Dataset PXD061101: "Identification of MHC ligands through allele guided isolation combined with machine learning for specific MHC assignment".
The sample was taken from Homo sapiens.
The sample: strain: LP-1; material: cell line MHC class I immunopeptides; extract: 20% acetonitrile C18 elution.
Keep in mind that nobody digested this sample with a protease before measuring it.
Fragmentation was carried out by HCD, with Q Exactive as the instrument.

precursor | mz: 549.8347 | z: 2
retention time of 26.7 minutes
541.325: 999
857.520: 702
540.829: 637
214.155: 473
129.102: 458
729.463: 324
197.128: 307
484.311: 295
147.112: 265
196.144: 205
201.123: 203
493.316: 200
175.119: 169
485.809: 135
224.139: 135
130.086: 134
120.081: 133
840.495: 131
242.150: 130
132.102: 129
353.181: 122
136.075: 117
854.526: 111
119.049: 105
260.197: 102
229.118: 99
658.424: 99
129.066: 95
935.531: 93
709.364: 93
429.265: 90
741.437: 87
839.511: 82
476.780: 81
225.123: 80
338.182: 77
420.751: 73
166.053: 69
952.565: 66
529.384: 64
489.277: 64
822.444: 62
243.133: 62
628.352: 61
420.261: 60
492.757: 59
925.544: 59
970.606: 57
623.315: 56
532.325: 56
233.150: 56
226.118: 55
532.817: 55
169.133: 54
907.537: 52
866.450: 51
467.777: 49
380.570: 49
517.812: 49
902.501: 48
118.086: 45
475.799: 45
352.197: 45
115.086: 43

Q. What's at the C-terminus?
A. Lysine, i.e. K.

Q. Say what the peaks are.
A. y1 147.11 | y2 260.20 | y4 529.38 | y5 658.42 | y6 729.46 | y7 857.52 | y7++ 429.27 | y8 970.61 | y8++ 485.81 | b2 242.15 | b8 952.57 | b8++ 476.78 | y1-H2O 129.10 | y1-NH3 130.09 | y7-H2O 839.51 | y7-NH3 840.50 | y7-H2O++ 420.26 | y7-NH3++ 420.75 | b2-H2O 224.14 | b2-NH3 225.12 | b3-H2O 352.20 | b3-NH3 353.18 | b6-NH3 709.36 | b7-NH3 822.44 | b8-NH3 935.53 | b8-H2O++ 467.78 | a2 214.16 | prec-H2O++ 540.83 | prec-NH3++ 541.33

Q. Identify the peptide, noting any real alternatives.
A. QIQAERILK
Confidence: 0.99

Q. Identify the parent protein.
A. UDP-N-acetylhexosamine pyrophosphorylase (UAP1, Q16222), residues 137 to 145.

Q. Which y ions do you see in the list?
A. y1, y2, y4, y5, y6, y7 and y8.

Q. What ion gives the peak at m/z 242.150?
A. At m/z 242.150 the ion is b2, which denotes the first 2 residues (QI), charge 1+.

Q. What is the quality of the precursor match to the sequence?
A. The error is -0.8 ppm, given a calculated m/z of 549.8351.